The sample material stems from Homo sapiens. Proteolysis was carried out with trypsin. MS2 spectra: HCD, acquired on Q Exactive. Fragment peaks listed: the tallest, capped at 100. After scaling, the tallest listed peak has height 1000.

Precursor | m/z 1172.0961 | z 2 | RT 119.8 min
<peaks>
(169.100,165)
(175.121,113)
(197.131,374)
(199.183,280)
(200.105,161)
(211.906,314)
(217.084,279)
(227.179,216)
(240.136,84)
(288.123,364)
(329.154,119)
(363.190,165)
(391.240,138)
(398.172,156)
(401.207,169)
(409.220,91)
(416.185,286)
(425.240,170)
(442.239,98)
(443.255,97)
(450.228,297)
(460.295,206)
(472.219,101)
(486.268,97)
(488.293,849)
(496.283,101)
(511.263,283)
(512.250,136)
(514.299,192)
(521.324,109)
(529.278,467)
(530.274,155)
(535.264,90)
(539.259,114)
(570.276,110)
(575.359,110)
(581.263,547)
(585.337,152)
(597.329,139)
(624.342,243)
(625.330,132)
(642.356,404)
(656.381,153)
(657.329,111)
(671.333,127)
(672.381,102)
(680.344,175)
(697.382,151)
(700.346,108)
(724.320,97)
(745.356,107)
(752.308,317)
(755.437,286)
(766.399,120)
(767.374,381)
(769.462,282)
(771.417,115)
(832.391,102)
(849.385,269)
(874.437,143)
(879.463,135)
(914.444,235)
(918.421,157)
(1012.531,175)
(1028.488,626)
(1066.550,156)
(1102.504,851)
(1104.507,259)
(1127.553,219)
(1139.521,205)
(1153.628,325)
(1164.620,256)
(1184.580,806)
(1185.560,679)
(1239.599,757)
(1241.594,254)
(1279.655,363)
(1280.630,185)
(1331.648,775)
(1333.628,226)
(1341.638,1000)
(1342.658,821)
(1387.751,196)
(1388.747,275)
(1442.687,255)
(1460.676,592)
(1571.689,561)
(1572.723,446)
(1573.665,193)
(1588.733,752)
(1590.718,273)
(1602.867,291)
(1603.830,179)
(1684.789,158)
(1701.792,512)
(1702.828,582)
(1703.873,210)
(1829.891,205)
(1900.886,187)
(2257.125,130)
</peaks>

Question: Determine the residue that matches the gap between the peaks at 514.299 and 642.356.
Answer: Taking the difference yields 128.057, in agreement with glutamine (Q), residue mass 128.059.

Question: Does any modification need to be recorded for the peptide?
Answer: No, none.

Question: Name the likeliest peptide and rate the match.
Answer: LISEAQIQEFGVNFSVMSSEK
Confidence in the match: 0.99

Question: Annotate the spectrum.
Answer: y11 at 1184.580, y12 at 1331.648, y14 at 1588.733, y9 at 1028.488, y13 at 1460.676, y14-NH3 at 1571.689, y5 at 581.263, y15 at 1701.792, b6 at 642.356, y7 at 767.374, int. SEA at 288.123, y4 at 450.228, int. SEAQ at 416.185, b7 at 755.437, a2 at 199.183, y13-H2O at 1442.687, b6-H2O at 624.342, y8 at 914.444, y10 at 1127.553, b2 at 227.179, y16 at 1829.891, b5 at 514.299, y17 at 1900.886, y6 at 680.344, b9 at 1012.531, b4-H2O at 425.240, int. ISEA at 401.207, y3 at 363.190, y15-NH3 at 1684.789, b6-NH3 at 625.330, y12-H2O++ at 657.329, b5-H2O at 496.283, b4 at 443.255

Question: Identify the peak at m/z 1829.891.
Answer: At m/z 1829.891 the ion is y16, which denotes the last 16 residues (QIQEFGVNFSVMSSEK), charge 1+.

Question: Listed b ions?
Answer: b2, b4, b5, b6, b7 and b9.

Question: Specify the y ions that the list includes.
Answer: y3, y4, y5, y6, y7, y8, y9, y10, y11, y12, y13, y14, y15, y16 and y17.